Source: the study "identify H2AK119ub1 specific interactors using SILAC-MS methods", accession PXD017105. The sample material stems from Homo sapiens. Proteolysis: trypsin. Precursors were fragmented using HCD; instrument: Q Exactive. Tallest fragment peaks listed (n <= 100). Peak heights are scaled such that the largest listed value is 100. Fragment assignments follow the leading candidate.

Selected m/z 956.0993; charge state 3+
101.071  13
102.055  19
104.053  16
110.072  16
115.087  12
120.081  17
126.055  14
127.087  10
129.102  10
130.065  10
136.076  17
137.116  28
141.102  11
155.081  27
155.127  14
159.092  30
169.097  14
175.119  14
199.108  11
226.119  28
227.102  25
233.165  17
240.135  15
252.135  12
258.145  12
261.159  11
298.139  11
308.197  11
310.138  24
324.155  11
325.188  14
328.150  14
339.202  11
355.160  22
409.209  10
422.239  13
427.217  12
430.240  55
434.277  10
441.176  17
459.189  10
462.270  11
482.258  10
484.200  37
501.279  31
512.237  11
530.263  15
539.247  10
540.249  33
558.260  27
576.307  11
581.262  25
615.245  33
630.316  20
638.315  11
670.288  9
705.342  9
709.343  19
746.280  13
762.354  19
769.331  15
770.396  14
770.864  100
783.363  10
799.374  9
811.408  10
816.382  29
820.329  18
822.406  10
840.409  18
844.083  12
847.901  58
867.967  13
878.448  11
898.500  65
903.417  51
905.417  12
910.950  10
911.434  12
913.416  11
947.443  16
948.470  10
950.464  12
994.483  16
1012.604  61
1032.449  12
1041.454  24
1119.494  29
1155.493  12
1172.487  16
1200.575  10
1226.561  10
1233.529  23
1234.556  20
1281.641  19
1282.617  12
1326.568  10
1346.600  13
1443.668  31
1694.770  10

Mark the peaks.
175.12 (y1) | 430.24 (y4) | 501.28 (y5) | 630.32 (y6) | 816.38 (y8) | 903.42 (y9) | 1032.45 (y10) | 1119.49 (y11) | 1233.53 (y12) | 1346.60 (y13) | 1443.67 (y14) | 770.86 (y15^2) | 799.37 (y16^2) | 1694.77 (y17) | 847.90 (y17^2) | 913.42 (y18^2) | 459.19 (b4) | 558.26 (b5) | 783.36 (b7) | 1041.45 (b9) | 1172.49 (b10) | 1326.57 (b12) | 762.35 (y15-NH3^2) | 441.18 (b4-H2O) | 540.25 (b5-H2O) | 530.26 (a5) | 252.14 (PGP internal) | 298.14 (EAP internal) | 308.20 (PPL internal) | 310.14 (PET-H2O internal) | 325.19 (VPQ internal) | 328.15 (PET internal) | 355.16 (PQE internal) | 422.24 (PPLN internal) | 427.22 (PETV internal) | 462.27 (PGPPL internal) | 484.20 (PQEE internal) | 615.25 (PQEEM internal) | 638.32 (PPLNSE internal) | 101.07 (imm. Q) | 102.06 (imm. E) | 104.05 (imm. M)

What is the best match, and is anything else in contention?
MPETVPQEEMPGPPLNSESGEEAPTGR
Match probability: 99%
Could also be: n/a

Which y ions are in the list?
y1, y4, y5, y6, y8, y9, y10, y11, y12, y13, y14, y15, y16, y17 and y18.

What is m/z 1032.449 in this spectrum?
Peak m/z 1032.449 -> y10: the last 10 residues (ESGEEAPTGR), charge 1+.

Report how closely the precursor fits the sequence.
With a calculated m/z of 956.1005, the error comes to -1.3 ppm.